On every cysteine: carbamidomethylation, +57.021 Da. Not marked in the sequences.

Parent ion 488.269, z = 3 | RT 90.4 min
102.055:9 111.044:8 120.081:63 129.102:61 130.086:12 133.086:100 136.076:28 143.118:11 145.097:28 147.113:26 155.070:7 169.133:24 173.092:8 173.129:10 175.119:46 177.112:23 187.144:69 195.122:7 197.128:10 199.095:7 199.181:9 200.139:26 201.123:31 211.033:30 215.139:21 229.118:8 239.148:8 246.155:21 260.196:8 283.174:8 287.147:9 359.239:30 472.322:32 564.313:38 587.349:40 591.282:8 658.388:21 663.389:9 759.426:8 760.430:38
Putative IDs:
1. AKFDELTADLIAR	secure, 99%
Mods: none | Backbone bonds with an ion: 9 of 12 | Neutral mass: 1461.785 Da | Order not fixed by the main ion series: A1-K2, F3-E5
Labelled peaks: {"175.119": "y1", "246.155": "y2", "359.239": "y3", "472.322": "y4", "587.349": "y5", "658.388": "y6", "759.426": "y7", "200.139": "b2", "591.282": "b5", "102.055": "imm(E)", "120.081": "imm(F)"}

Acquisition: Recorded for this sample: organism: human gut metagenome; material: feces. Cleaved with trypsin. Instrument of acquisition: Q Exactive HF.